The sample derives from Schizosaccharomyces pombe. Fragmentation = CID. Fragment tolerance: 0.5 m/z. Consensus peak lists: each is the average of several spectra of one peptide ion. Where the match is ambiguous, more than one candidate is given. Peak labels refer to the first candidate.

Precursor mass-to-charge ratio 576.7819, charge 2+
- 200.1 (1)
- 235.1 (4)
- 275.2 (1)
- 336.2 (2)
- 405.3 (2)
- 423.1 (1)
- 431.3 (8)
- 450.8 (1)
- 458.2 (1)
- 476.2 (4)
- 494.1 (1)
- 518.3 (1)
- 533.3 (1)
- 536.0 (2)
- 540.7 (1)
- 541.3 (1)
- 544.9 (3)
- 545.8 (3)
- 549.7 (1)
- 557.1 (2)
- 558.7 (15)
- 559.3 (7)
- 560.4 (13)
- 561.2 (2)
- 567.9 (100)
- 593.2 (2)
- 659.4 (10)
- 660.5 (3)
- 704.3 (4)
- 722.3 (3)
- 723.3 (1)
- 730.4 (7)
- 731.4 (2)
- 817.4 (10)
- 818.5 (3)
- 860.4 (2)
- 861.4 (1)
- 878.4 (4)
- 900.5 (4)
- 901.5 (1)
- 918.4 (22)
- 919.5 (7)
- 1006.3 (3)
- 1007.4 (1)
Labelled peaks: y2 275.2 | y4 431.3 | y5 560.4 | y6 659.4 | y7 730.4 | y8 817.4 | y9 918.4 | b2 235.1 | b6 593.2 | b7 722.3 | b9 878.4 | b10 1006.3 | y9-18 900.5 | b5-18 476.2 | b7-18 704.3 | b9-18 860.4 | parent-18^2 567.9 | y6 M+1 660.5 | b7 M+1 723.3 | y7 M+1 731.4 | y8 M+1 818.5 | b9-18 M+1 861.4 | y9 M+1 919.5 | b10 M+1 1007.4
What it could be:
#1 SM[Oxidation]TSAVEGVQK 99%
Calculated mass: 1151.5492 Da; Explained intensity: 81%; Bonds covered: 8 of 10; Protein match: Uncharacterized protein C1442.05c (SPCC1442.05c, O94578); Location: 155-165; Protein's organism: Schizosaccharomyces pombe